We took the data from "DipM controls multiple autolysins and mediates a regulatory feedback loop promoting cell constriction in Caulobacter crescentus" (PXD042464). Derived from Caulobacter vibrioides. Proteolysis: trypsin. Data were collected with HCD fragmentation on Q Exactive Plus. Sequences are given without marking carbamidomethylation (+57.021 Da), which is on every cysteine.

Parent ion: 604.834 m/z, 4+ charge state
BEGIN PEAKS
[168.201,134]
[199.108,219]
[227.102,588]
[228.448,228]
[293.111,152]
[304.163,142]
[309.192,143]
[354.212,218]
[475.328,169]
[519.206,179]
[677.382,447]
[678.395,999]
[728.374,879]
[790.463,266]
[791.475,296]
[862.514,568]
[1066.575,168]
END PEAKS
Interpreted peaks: 475.328: y4, 677.382: y6 +SD, 790.463: y7 +L, 1066.575: y9 +EF, 728.374: y12++ +PEY, 354.212: b4, 678.395: b7 +PLN, 791.475: b8 +L, 862.514: b9 +A, 199.108: PE-CO internal, 227.102: PE internal, 293.111: EY internal, 519.206: PEYE internal
Ranked matches:
1. KGPAPLNLAVPEYEFLSDTKVK | 0.90
Modifications: none | Chemical formula: C112H178N26O33 | Share of listed intensity explained: 89% | Bonds covered: 9 of 21 | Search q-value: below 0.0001 | Protein: Ubiquinol-cytochrome c reductase iron-sulfur subunit (CCNA_00505, A0A0H3C5K1) | Position in protein: 160-181 | Organism: Caulobacter vibrioides | Observed mass: 2415.307 Da | Order not fixed by the main ion series: K1-A4, P5-N7, P11-Y13, E14-F15, S17-D18, T19-K22